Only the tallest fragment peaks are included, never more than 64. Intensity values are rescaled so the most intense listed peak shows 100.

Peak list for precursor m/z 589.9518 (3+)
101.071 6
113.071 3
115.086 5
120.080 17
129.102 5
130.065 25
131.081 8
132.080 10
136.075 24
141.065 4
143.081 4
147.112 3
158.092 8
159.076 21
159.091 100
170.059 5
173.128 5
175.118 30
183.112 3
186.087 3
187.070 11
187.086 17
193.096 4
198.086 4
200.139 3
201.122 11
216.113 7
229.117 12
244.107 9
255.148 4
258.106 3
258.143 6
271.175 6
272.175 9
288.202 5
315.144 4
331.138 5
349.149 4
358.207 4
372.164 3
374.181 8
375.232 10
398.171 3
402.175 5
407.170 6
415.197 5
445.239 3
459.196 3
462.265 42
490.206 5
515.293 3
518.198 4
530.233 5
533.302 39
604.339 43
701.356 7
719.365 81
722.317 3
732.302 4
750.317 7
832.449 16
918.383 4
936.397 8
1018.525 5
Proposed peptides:
1. ASGWQGYWIDAASSLR	99%
Formula: C80H114N22O24
Precursor mass error: -2.3 ppm
Share of listed intensity explained: 83%
Backbone bonds with an ion: 12 of 15
Observed mass: 1766.834 Da
Order not fixed by the main ion series: A1-S2, G3-W4, G6-Y7
Fragment ions:
mz,ion
175.118,y1
288.202,y2
375.232,y3
462.265,y4
533.302,y5
604.339,y6
719.365,y7
832.449,y8
1018.525,y9
159.076,b2
402.175,b4
530.233,b5
750.317,b7
936.397,b8
158.092,y1-NH3
271.175,y2-NH3
358.207,y3-NH3
445.239,y4-NH3
515.293,y5-H2O
701.356,y7-H2O
141.065,b2-H2O
198.086,b3-H2O
732.302,b7-H2O
918.383,b8-H2O
131.081,a2
374.181,a4
115.086,AA-CO internal
143.081,AA internal
173.128,SL-CO internal
183.112,SL-H2O internal
186.087,QG internal
187.070,DA internal
201.122,SL internal
216.113,GW-CO internal
229.117,ID internal
244.107,GW internal
258.106,DAA internal
315.144,WQ internal
331.138,SGW internal
349.149,QGY internal
372.164,GWQ internal
407.170,GYW internal
415.197,WID internal
459.196,SGWQ internal
101.071,immonium Q
136.075,immonium Y
159.091,immonium W

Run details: The peptides result from digestion with trypsin. Precursors were fragmented using HCD; instrument: Q Exactive HF.